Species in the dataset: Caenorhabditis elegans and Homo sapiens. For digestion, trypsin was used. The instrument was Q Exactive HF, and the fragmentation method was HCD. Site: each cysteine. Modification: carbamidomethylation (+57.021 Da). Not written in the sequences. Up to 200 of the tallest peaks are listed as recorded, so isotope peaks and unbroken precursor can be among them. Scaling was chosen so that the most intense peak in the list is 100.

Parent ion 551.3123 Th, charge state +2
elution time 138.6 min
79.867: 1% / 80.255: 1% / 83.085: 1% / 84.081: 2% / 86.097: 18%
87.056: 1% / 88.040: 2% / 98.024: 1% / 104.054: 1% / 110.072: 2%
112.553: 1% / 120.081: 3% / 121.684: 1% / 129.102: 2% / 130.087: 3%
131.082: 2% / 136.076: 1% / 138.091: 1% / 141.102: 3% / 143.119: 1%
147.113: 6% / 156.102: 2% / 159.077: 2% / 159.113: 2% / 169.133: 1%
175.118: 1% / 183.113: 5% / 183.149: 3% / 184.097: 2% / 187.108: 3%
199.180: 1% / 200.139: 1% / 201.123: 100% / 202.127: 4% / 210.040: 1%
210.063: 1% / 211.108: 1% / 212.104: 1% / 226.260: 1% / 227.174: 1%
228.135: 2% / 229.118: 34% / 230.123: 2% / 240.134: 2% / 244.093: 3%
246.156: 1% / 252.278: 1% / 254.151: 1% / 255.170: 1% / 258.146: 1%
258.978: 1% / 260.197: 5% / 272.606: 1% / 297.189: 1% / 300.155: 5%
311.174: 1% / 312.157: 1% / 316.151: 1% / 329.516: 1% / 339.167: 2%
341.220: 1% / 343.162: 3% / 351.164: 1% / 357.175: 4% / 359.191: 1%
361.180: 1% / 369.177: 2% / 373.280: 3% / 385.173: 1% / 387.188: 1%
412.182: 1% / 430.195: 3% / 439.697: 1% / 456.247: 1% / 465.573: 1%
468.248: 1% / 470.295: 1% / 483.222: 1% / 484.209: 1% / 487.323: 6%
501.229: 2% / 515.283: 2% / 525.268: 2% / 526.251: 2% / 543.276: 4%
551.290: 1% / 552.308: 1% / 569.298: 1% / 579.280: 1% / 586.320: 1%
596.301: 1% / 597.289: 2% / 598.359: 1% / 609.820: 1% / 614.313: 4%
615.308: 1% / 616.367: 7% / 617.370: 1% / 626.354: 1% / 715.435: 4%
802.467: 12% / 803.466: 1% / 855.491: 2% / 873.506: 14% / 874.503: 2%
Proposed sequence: DLASVENLLK
Probability correct: 0.99
Error: +2.1 ppm; Backbone bonds with an ion: 8 of 9
Fragment assignments: y1 = 147.113, y2 = 260.197, y3 = 373.280, y4 = 487.323, y5 = 616.367, y6 = 715.435, y7 = 802.467, y8 = 873.506, b2 = 229.118, b3 = 300.155, b4 = 387.188, y1-18 = 129.102, y1-17 = 130.087, y4-17 = 470.295, y5-18 = 598.359, y8-18 = 855.491, b2-18 = 211.108, b4-18 = 369.177, b5-18 = 468.248, b6-18 = 597.289, a1 = 88.040, a2 = 201.123, a4 = 359.191, AS-28 internal = 131.082, AS internal = 159.077, SV-28 internal = 159.113, SV internal = 187.108, LL-28 internal = 199.180, NL-28 internal = 200.139, LL internal = 227.174, NL internal = 228.135, ASV-18 internal = 240.134, EN internal = 244.093, ASV internal = 258.146, SVE internal = 316.151, ENL-18 internal = 339.167, NLL internal = 341.220, VEN internal = 343.162, ENL internal = 357.175, SVEN internal = 430.195, VENL internal = 456.247, immonium K-17 = 84.081, immonium L/I = 86.097, immonium N = 87.056, a2 13C = 202.127, b2 13C = 230.123, y5 13C = 617.370, y7 13C = 803.466, y8 13C = 874.503